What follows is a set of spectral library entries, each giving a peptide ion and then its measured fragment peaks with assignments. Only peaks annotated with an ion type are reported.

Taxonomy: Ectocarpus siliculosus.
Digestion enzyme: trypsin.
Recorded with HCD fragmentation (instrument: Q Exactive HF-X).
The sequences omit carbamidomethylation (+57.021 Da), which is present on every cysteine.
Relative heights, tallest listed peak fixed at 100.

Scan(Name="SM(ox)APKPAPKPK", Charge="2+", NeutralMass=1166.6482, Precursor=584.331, mz_values=[84.081, 129.103, 147.113, 171.077, 226.156, 235.076, 242.114, 244.166, 297.194, 306.113, 394.246, 431.780, 462.756, 467.302, 469.313, 511.285, 531.263, 552.334, 575.325, 619.395, 635.352, 637.404, 699.348, 765.501, 860.501, 862.553, 924.499, 933.589], intensity_values=[8, 30, 9, 11, 80, 40, 6, 100, 8, 17, 16, 7, 3, 12, 10, 4, 3, 57, 10, 14, 5, 30, 10, 3, 16, 29, 26, 14], label=["K-NH3 immonium", "y1-H2O", "y1", "b2-CH4SO", "y2-H2O", "b2", "b3-CH4SO", "y2", "int APK", "b3", "int APKP", "y8++", "b9++", "y9++", "y4", "b10++", "b5", "precursor-CH4SO++", "precursor-H2O++", "int PKPAPK", "b7-CH4SO", "y6", "b7", "y7", "b9-CH4SO", "y8", "b9", "y9"])
Confidence in the match: 99%

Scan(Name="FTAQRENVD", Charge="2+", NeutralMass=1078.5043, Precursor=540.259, mz_values=[84.045, 102.056, 120.081, 134.045, 221.129, 231.113, 249.124, 760.356, 814.369, 831.396, 847.407, 932.441], intensity_values=[8, 13, 100, 9, 55, 17, 24, 12, 8, 52, 21, 20], label=["E-H2O immonium", "E immonium", "F immonium", "y1", "a2", "b2-H2O", "b2", "y6", "y7-NH3", "y7", "b7", "y8"])
Confidence in the match: 99%

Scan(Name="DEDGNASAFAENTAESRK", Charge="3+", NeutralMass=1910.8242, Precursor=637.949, mz_values=[147.113, 217.082, 245.077, 287.099, 390.246, 503.251, 576.786, 590.327, 612.304, 655.822, 776.872, 805.418, 834.383, 934.458, 1005.495, 1152.565, 1223.610], intensity_values=[18, 100, 49, 17, 15, 16, 19, 17, 23, 37, 21, 27, 34, 34, 55, 31, 15], label=["y1", "a2", "b2", "int DGN", "y3", "y9++", "y10++", "y5", "y11++", "y12++", "y15++", "y7", "y16++", "y8", "y9", "y10", "y11"])
Confidence in the match: 99%

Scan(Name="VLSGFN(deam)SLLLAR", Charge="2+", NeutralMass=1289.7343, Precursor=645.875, mz_values=[120.081, 173.128, 175.119, 177.102, 185.128, 185.165, 201.123, 205.097, 213.159, 246.156, 292.129, 300.194, 359.240, 472.326, 585.409, 672.440, 787.467, 934.534, 991.554, 1078.588], intensity_values=[61, 6, 24, 8, 5, 100, 13, 6, 42, 8, 6, 5, 8, 8, 8, 28, 45, 11, 17, 67], label=["F immonium", "int LS-CO", "y1", "int GF-CO", "int LA", "a2", "int LS", "int GF", "b2", "y2", "int SGF", "b3", "y3", "y4", "y5", "y6", "y7", "y8", "y9", "y10"])
Confidence in the match: 99%

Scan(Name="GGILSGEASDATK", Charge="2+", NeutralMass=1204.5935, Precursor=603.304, mz_values=[84.045, 84.081, 86.097, 87.056, 102.055, 129.102, 143.118, 147.113, 171.113, 173.093, 173.129, 200.140, 201.123, 228.134, 319.198, 521.259, 592.289, 778.356, 865.389, 978.471], intensity_values=[10, 8, 100, 6, 16, 20, 12, 11, 7, 5, 10, 10, 8, 47, 7, 5, 9, 24, 50, 14], label=["E-H2O immonium", "K-NH3 immonium", "L/I immonium", "a2", "E immonium", "y1-H2O", "int GI-CO", "y1", "int GI", "int AT", "int LS-CO", "a3", "int LS", "b3", "y3", "y5", "y6", "y8", "y9", "y10"])
Confidence in the match: 99%